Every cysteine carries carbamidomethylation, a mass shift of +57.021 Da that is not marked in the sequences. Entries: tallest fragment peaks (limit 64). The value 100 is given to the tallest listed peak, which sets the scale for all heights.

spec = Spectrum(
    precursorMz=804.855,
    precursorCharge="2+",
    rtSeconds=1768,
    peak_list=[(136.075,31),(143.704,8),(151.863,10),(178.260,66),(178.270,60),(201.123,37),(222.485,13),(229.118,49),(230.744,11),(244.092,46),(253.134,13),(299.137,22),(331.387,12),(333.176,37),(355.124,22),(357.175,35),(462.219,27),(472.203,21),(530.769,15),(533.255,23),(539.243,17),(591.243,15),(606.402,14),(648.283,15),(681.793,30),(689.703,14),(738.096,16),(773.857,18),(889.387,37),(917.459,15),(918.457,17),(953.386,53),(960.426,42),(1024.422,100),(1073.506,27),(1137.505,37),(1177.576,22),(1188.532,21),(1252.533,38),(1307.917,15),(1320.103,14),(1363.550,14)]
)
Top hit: VEQDLAM(+15.99)GTDAEGEK 99%
Mods: oxidation on M7; Formula: C64H105N17O29S; Intensity explained: 59%; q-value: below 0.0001; Protein match: Syntaxin-binding protein 1 (STXBP1, A0A096P203); Observed mass: 1607.695 Da
Peak annotations: 201.123 = a2; 229.118 = b2; 244.092 = internal QD; 333.176 = y3; 357.175 = b3; 462.219 = y4; 472.203 = b4; 533.255 = y5; 648.283 = y6; 681.793 = y13-H2O^2; 889.387 = y9-CH4SO; 953.386 = y9; 960.426 = y10-CH4SO; 1024.422 = y10; 1073.506 = y11-CH4SO; 1137.505 = y11; 1188.532 = y12-CH4SO; 1252.533 = y12

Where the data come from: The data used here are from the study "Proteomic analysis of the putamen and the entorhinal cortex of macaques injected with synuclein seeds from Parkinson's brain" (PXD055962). Experimental condition: organism: Papio (baboon). Enzyme used for proteolysis: trypsin. For these measurements the instrument was Orbitrap Fusion Lumos and fragmentation was done by HCD.